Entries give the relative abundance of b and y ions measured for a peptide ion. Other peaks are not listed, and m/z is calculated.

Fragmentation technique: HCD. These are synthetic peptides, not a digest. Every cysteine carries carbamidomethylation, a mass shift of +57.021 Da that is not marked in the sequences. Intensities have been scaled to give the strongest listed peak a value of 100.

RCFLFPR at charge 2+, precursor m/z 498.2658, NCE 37
175.119 100 y1,
272.172 45 y2,
317.139 10 b2,
419.240 19 y3,
464.207 31 b3,
532.324 25 y4,
577.292 67 b4,
679.393 48 y5,
724.360 92 b5,
821.413 11 b6,
839.423 80 y6

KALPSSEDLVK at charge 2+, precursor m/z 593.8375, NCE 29
147.113 21 y1,
200.139 7 b2,
246.181 8 y2,
313.223 34 b3,
359.265 8 y3,
410.276 1 b4,
437.729 11 y8++,
474.292 3 y4,
494.271 10 y9++,
584.340 2 b6,
603.335 2 y5,
690.367 3 y6,
713.383 2 b7,
777.399 8 y7,
828.410 15 b8,
874.452 100 y8,
941.494 22 b9,
987.536 22 y9,
1040.562 16 b10,
1058.573 23 y10

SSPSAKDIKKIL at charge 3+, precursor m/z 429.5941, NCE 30
132.102 12 y1,
175.071 45 b2,
245.186 14 y2,
307.734 74 y5++,
365.247 1 y6++,
373.281 11 y3,
429.295 7 y7++,
464.813 8 y8++,
501.376 14 y4,
508.329 43 y9++,
556.856 100 y10++,
600.372 4 y11++,
614.460 4 y5,
673.315 5 b7,
729.487 5 y6,
857.582 3 y7,
928.619 2 y8,
1015.651 2 y9

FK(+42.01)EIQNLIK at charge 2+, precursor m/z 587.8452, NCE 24
147.113 12 y1,
260.197 8 y2,
318.181 54 b2,
373.281 2 y3,
401.708 2 b6++,
447.224 21 b3,
458.250 3 b7++,
487.324 8 y4,
514.311 24 y8++,
560.308 7 b4,
615.382 15 y5,
688.366 3 b5,
728.466 25 y6,
802.409 4 b6,
857.509 100 y7,
915.493 8 b7,
1027.615 6 y8,
1028.578 6 b8

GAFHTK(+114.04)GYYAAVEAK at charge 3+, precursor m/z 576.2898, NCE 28
129.066 4 b2,
147.113 7 y1,
218.150 25 y2,
276.134 1 b3,
294.671 2 y6++,
347.193 12 y3,
376.203 9 y7++,
378.693 10 b6++,
407.204 5 b7++,
413.193 7 b4,
446.261 14 y4,
457.735 2 y8++,
486.245 2 y9++,
488.735 23 b8++,
514.241 7 b5,
517.298 55 y5,
570.267 24 b9++,
588.335 100 y6,
605.786 11 b10++,
607.314 3 y10++,
641.304 11 b11++,
657.838 6 y11++,
690.838 2 b12++,
726.367 11 y12++,
751.398 66 y7,
755.360 3 b13++,
756.379 11 b6,
790.878 3 b14++,
799.902 17 y13++,
813.400 16 b7,
914.462 9 y8,
971.483 15 y9,
976.464 19 b8,
1139.527 3 b9,
1210.564 1 b10

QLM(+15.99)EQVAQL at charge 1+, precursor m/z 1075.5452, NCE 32
242.150 36 b2,
260.160 16 y2,
389.185 48 b3,
518.228 100 b4,
558.325 7 y5,
646.286 66 b5,
745.355 36 b6,
816.392 25 b7,
944.451 11 b8

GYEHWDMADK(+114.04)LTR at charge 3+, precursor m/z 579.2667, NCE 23
175.119 31 y1,
221.092 13 b2,
276.167 60 y2,
316.198 33 y4++,
373.711 70 y5++,
389.251 67 y3,
409.230 37 y6++,
460.174 14 b7++,
474.750 50 y7++,
487.194 9 b4,
495.692 26 b8++,
532.264 13 y8++,
553.206 19 b9++,
625.303 17 y9++,
631.389 31 y4,
673.273 12 b5,
674.275 58 b10++,
693.833 40 y10++,
730.817 37 b11++,
746.416 100 y5,
758.354 42 y11++,
781.341 21 b12++,
788.300 66 b6,
817.453 49 y6,
839.886 12 y12++,
919.340 58 b7,
990.377 44 b8,
1105.404 24 b9

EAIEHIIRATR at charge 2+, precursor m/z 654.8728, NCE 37
175.119 72 y1,
201.087 67 b2,
276.167 9 y2,
314.171 16 b3,
347.204 26 y3,
365.240 2 y6++,
433.770 100 y7++,
443.214 3 b4,
481.775 4 b8++,
498.291 21 y8++,
503.305 8 y4,
554.833 22 y9++,
567.817 4 b10++,
580.273 29 b5,
590.352 46 y10++,
616.389 12 y5,
693.357 17 b6,
729.473 12 y6,
866.532 10 y7,
962.542 9 b8,
995.574 9 y8,
1033.579 4 b9,
1134.627 10 b10

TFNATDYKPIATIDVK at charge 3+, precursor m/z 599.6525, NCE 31
147.113 19 y1,
246.181 56 y2,
249.123 37 b2,
361.208 11 y3,
363.166 10 b3,
428.761 12 y8++,
434.203 6 b4,
474.292 6 y4,
492.808 4 y9++,
574.340 8 y10++,
575.340 11 y5,
631.853 9 y11++,
646.377 19 y6,
650.278 2 b6,
682.377 24 y12++,
717.896 25 y13++,
759.461 6 y7,
774.917 86 y14++,
848.451 13 y15++,
856.514 100 y8,
984.609 12 y9,
1147.672 8 y10,
1262.699 6 y11,
1363.747 3 y12

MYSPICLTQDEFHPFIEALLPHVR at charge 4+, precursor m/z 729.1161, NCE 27
175.119 3 y1,
206.127 1 y3++,
254.653 31 y4++,
274.187 2 y2,
295.111 37 b2,
311.195 6 y5++,
367.737 2 y6++,
382.143 29 b3,
403.256 2 y7++,
411.246 3 y3,
479.196 1 b4,
508.299 100 y4,
592.280 5 b5,
621.383 13 y5,
646.380 15 y11++,
650.007 2 y16+++,
683.690 9 y17+++,
714.909 3 y12++,
721.385 5 y18+++,
734.467 8 y6,
752.311 3 b6,
774.728 19 y19+++,
788.443 5 y13++,
805.504 6 y7,
812.423 6 y20+++,
844.774 73 y21+++,
852.965 5 y14++,
873.784 62 y22+++,
910.478 13 y15++,
928.139 2 y23+++,
934.547 2 y8,
974.507 9 y16++,
990.455 2 b16++,
1025.031 22 y17++,
1047.631 1 y9,
1054.976 5 b17++,
1081.573 10 y18++,
1090.495 8 b18++,
1147.037 3 b19++,
1161.589 21 y19++,
1218.131 2 y20++,
1291.752 8 y11

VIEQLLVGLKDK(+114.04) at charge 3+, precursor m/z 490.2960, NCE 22
213.160 44 b2,
261.156 5 y1,
309.184 4 y4++,
337.695 12 y5++,
342.202 5 b3,
376.183 5 y2,
387.229 18 y6++,
443.771 5 y7++,
470.261 9 b4,
500.313 5 y8++,
504.278 12 y3,
564.343 10 y9++,
583.345 42 b5,
604.866 2 b11++,
617.362 16 y4,
628.864 100 y10++,
674.383 82 y5,
685.406 20 y11++,
696.429 30 b6,
773.452 40 y6,
795.497 3 b7,
852.519 2 b8,
886.536 9 y7,
999.620 5 y8